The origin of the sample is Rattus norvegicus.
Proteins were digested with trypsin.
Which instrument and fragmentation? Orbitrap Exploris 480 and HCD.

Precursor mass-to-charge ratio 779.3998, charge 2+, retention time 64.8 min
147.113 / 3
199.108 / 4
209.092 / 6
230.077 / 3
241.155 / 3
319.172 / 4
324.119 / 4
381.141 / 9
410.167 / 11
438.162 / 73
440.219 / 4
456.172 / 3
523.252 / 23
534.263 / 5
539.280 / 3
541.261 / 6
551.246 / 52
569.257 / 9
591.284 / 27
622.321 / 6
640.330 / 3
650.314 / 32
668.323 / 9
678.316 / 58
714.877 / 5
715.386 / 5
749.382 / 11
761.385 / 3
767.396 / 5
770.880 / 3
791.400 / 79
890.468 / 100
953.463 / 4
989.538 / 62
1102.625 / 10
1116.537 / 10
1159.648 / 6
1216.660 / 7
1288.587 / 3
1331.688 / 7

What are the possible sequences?
EPDGGLVVLSGGGTSGR 99%

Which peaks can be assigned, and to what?
a(2)+ 199.11 | b(2)-H2O+ 209.09 | int(DGG) 230.08 | y(3)+ 319.17 | b(3)-H2O+ 324.12 | b(4)-H2O+ 381.14 | b(5)-H2O+ 438.16 | b(5)+ 456.17 | y(6)+ 534.26 | int(PDGGLV) 539.28 | a(6)+ 541.26 | b(6)-H2O+ 551.25 | b(6)+ 569.26 | y(7)+ 591.28 | a(7)+ 640.33 | b(7)-H2O+ 650.31 | b(7)+ 668.32 | y(8)+ 678.32 | y(16)++ 714.88 | b(8)-H2O+ 749.38 | b(8)+ 767.40 | p-NH3++ 770.88 | y(9)+ 791.40 | y(10)+ 890.47 | y(11)+ 989.54 | y(12)+ 1102.63 | y(13)+ 1159.65 | y(14)+ 1216.66 | y(15)+ 1331.69

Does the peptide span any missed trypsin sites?
None were missed.

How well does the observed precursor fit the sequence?
Theoretical m/z = 779.3970, thus error = +3.6 ppm.

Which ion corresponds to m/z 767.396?
At m/z 767.396: b(8)+, corresponding to the first 8 residues (EPDGGLVV), charge 1+.

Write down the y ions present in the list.
y3, y6, y7, y8, y9, y10, y11, y12, y13, y14, y15 and y16.